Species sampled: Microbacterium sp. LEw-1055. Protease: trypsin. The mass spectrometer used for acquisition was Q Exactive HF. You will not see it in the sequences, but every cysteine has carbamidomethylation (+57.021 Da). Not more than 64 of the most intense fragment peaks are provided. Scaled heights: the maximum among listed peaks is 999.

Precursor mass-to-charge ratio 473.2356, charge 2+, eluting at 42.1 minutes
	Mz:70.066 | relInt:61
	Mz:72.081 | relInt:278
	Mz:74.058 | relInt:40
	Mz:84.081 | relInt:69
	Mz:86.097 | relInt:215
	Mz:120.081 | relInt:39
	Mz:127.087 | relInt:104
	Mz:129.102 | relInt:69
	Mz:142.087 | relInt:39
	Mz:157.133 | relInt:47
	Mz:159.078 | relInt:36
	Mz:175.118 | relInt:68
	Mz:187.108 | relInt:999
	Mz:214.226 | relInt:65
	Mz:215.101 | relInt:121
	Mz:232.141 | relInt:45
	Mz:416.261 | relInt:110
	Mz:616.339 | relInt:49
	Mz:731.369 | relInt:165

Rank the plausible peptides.
DVDAEALGR (prob. 98%)

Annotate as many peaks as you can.
y1 = 175.118, y2 = 232.141, y4 = 416.261, y6 = 616.339, y7 = 731.369, b2 = 215.101, a2 = 187.108, immonium V = 72.081, immonium L/I = 86.097

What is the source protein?
N-acetyltransferase (MTE01_30000, A0A4Y3QP51, Microbacterium testaceum), residues 16 to 24 (not unique: other genes encoding it, 7).

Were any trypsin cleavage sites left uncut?
No missed cleavages.

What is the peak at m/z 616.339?
The peak at m/z 616.339 comes from y6, that is, the last 6 residues (AEALGR), charge 1+.

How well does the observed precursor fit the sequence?
Calculated m/z 473.2354 implies an error of +0.3 ppm.